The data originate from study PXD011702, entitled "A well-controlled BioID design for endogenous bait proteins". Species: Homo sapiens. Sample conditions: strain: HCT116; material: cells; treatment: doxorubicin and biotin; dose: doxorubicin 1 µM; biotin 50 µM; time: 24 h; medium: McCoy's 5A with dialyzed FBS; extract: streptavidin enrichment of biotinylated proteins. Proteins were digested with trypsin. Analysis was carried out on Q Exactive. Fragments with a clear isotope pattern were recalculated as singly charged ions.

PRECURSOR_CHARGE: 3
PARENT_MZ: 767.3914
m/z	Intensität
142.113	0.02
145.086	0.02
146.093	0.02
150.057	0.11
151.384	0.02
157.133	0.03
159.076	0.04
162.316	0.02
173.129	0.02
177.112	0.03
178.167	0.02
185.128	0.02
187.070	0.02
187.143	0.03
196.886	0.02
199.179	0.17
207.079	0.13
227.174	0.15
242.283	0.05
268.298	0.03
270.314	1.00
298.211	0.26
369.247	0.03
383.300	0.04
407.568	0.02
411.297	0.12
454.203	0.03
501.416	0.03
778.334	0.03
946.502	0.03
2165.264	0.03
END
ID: LIALLANGEFHSGEQLGETLGM
ID confidence: uncertain
Next best: none
Interpreted peaks: 150.06 = y1, 207.08 = y2, 227.17 = b2, 298.21 = b3, 411.30 = b4, 199.18 = a2, 383.30 = a4, 369.25 = ALLA internal